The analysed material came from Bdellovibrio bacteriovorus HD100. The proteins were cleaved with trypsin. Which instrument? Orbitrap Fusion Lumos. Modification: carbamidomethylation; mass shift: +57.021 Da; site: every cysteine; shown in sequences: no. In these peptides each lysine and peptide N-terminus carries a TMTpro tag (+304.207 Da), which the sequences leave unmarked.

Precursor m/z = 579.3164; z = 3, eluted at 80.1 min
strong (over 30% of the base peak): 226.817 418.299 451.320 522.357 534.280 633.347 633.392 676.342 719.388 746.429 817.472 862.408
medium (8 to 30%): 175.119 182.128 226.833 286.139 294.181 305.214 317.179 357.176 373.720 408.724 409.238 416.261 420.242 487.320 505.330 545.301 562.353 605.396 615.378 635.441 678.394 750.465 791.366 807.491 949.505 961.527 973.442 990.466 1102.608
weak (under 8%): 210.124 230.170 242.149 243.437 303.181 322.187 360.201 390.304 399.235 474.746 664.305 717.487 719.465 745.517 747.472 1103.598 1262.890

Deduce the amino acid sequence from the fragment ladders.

The uncharged mass of the precursor at m/z 579.3164 (3+) is 1734.927 Da.

y series read C-terminus first; origin at water plus a proton (19.018):
y1 175.119: +156.101 = R
y3 416.261: +241.142 = tentatively L/I + Q, order unknown
y4 545.301: +129.040 = E
y5 676.342: +131.041 = M
y6 791.366: +115.024 = D
y7 862.408: +71.042 = A
y8 990.466: +128.058 = Q
Subtract the last y ion from the whole peptide (MH+): 745.47 = an open gap

b ions read from the N-terminal end; the starting point is a proton (1.007):
b1 418.299: +417.292 = L/I with the terminal +304.21
b2 505.330: +87.031 = S
b3 633.392: +128.062 = Q

Across the two ladders, b 633.392 to the complement of y 990.466: 113.08 = L/I

Partial sequence: LSQLQADME[gap 241.142]R. Leu and Ile weigh the same, so both are written L.

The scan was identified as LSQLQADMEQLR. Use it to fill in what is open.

QL weighs 241.143, for the gap of 241.142.
Peptide mass: 1734.926 Da (calculated).

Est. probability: 99%
Assignments: {"175.119": "y1 +R", "416.261": "y3 +QL", "545.301": "y4 +E", "676.342": "y5 +M", "791.366": "y6 +D", "862.408": "y7 +A", "990.466": "y8 +Q", "418.299": "b1 +L", "505.330": "b2 +S", "633.392": "b3 +Q", "399.235": "y3-NH3", "973.442": "y8-NH3", "487.320": "b2-H2O", "615.378": "b3-H2O", "390.304": "a1", "605.396": "a3", "305.214": "intact tag"}